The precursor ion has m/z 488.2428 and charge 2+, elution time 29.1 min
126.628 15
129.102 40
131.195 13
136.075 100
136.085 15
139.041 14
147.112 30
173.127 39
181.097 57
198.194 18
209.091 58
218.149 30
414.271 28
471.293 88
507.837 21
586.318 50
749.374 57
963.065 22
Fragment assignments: 129.10 = y1-H2O, 136.08 = immonium Y, 147.11 = y1, 209.09 = b2-H2O, 218.15 = y2, 414.27 = y4, 471.29 = y5, 586.32 = y6, 749.37 = y7
Peptide: EPYDGPVAK (99%)
Theoretical neutral mass: 974.4709 Da
Precursor error: +0.1 ppm
Explained intensity: 69%
Bond coverage: 6 of 8
From protein: dihydropyrimidinase (MEDL_35967, A0A8S3SMY3)
Position in protein: 453-461
Taxon: Mytilus edulis
Neutral mass: 974.471 Da

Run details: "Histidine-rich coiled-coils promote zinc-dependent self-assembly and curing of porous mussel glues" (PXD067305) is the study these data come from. Material from Mytilus edulis was analysed. Protease used: trypsin. MS/MS acquired on Orbitrap Fusion.